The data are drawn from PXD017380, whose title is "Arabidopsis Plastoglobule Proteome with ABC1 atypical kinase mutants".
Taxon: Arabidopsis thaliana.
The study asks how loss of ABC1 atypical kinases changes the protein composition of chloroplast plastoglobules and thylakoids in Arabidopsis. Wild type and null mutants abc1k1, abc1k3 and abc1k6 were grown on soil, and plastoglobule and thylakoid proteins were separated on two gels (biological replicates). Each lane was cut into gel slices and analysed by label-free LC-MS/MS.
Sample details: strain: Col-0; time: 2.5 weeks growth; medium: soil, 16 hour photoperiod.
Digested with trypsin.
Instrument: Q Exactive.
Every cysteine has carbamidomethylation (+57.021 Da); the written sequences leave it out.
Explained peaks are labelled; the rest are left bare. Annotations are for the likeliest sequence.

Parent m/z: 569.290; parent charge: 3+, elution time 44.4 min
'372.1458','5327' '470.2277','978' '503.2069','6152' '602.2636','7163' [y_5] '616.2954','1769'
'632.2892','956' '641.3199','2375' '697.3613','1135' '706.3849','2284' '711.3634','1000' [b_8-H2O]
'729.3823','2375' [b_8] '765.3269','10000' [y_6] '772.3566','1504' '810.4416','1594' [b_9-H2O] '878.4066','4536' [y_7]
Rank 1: ISALSEAGVIYVMTHD (confidence 90%)
Elemental formula: C75H120N18O25S | Theoretical neutral mass: 1704.8393 Da | Explained intensity: 54% | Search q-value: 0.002 | Precursor neutral mass: 1704.848 Da | Residues whose order the peaks leave open: I1-G8, V12-D16